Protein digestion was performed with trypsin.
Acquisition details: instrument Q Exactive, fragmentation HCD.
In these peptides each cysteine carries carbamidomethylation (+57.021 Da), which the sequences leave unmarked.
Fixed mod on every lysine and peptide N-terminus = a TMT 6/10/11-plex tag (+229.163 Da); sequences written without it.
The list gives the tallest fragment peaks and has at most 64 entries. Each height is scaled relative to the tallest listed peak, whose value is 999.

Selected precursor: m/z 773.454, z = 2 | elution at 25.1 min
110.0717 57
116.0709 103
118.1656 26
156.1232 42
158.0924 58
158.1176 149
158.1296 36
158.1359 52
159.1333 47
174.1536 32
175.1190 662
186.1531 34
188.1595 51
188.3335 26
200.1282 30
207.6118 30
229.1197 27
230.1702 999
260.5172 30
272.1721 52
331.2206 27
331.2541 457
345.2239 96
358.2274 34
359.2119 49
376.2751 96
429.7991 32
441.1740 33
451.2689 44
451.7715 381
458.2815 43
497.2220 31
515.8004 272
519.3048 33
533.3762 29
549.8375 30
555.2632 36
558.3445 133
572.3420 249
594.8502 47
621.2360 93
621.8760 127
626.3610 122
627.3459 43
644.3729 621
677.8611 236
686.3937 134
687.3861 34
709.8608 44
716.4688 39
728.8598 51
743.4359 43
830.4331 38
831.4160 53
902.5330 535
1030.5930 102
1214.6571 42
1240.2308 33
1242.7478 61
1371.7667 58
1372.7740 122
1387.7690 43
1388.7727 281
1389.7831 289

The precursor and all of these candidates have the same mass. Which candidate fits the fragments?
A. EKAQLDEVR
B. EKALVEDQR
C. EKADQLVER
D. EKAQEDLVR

C; EKADQLVER. Matched b and y ions per candidate: 8 for A, 6 for B, 13 for C and 7 for D.

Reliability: 99%
Peaks accounted for:
* 158.0924 = y1-NH3
* 175.1190 = y1
* 229.1197 = internal VE
* 230.1702 = cleaved tag
* 331.2206 = a1
* 359.2119 = b1
* 451.7715 = b4^2+
* 515.8004 = b5^2+
* 572.3420 = b6^2+
* 621.8760 = b7^2+
* 626.3610 = y5-H2O
* 627.3459 = y5-NH3
* 644.3729 = y5
* 686.3937 = b8^2+
* 716.4688 = b2
* 830.4331 = y7
* 902.5330 = b4
* 1030.5930 = b5
* 1242.7478 = b7